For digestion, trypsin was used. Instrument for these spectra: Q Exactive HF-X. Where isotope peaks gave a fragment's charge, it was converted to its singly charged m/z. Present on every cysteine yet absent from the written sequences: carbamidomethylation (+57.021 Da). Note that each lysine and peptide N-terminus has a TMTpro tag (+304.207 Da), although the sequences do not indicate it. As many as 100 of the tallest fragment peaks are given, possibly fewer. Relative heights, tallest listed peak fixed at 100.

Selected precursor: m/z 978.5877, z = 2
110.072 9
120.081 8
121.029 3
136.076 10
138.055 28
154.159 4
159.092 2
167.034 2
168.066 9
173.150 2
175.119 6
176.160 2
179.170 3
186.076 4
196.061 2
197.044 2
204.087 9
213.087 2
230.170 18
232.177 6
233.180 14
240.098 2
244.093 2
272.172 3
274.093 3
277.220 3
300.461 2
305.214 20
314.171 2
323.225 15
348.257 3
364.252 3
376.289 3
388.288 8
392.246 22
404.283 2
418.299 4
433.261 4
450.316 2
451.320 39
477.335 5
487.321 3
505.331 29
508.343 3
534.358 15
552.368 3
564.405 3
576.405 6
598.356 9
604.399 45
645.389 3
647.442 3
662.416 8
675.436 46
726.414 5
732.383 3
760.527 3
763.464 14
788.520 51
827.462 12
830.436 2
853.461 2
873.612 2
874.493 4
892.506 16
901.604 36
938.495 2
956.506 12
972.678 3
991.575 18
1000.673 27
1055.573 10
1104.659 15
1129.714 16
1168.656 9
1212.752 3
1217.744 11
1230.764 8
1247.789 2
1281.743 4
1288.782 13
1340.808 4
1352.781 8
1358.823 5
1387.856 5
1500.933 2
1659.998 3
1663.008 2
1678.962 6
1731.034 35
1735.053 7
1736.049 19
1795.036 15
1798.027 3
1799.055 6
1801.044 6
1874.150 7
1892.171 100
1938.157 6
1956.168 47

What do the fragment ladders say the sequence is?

Since the precursor at m/z 978.5877 has charge 2+, its neutral mass is 1955.161 Da.

Start at 19.018 (water plus a proton) and follow the y series from the C-terminus:
y1 451.320: +432.302 = K(+304.21)
y2 598.356: +147.036 = M(+15.99)
y3 726.414: +128.058 = Q
y4 827.462: +101.048 = T
y5 956.506: +129.044 = E
y6 1055.573: +99.067 = V
y7 1168.656: +113.083 = L/I
y8 1281.743: +113.087 = L/I
y9 1352.781: +71.038 = A
MH+ - last y ion: 603.39 = a mass that would fit L/I + W, after taking off the terminal +304.21

Beginning at a proton (1.007), read the b ions from the N-terminus:
b1 392.246: +391.239 = S with the terminal +304.21
b2 505.331: +113.085 = L/I
b3 604.399: +99.068 = V
b4 675.436: +71.037 = A
b5 788.520: +113.084 = L/I
b6 901.604: +113.084 = L/I
b7 1000.673: +99.069 = V
b8 1129.714: +129.041 = E
b9 1230.764: +101.050 = T
b10 1358.823: +128.059 = Q
MH+ minus water minus the last b ion: 579.33 = a mass that would fit K(+304.21) + M(+15.99)

Calculated mass 1955.162 Da; matched peptide SLVALLVETQM(+15.99)K. Telling L from I takes more than these masses.

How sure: 99%
What each peak is:
m/z 451.320: y1
m/z 598.356: y2
m/z 726.414: y3
m/z 827.462: y4
m/z 956.506: y5
m/z 1055.573: y6
m/z 1168.656: y7
m/z 1281.743: y8
m/z 1352.781: y9
m/z 392.246: b1
m/z 505.331: b2
m/z 604.399: b3
m/z 675.436: b4
m/z 788.520: b5
m/z 901.604: b6
m/z 1000.673: b7
m/z 1129.714: b8
m/z 1230.764: b9
m/z 1358.823: b10
m/z 534.358: y2-CH4SO
m/z 662.416: y3-CH4SO
m/z 763.464: y4-CH4SO
m/z 892.506: y5-CH4SO
m/z 938.495: y5-H2O
m/z 991.575: y6-CH4SO
m/z 1104.659: y7-CH4SO
m/z 1217.744: y8-CH4SO
m/z 1288.782: y9-CH4SO
m/z 1387.856: y10-CH4SO
m/z 1500.933: y11-CH4SO
m/z 487.321: b2-H2O
m/z 1212.752: b9-H2O
m/z 1340.808: b10-H2O
m/z 364.252: a1
m/z 477.335: a2
m/z 576.405: a3
m/z 647.442: a4
m/z 760.527: a5
m/z 873.612: a6
m/z 972.678: a7
m/z 1956.168: parent
m/z 305.214: tag ion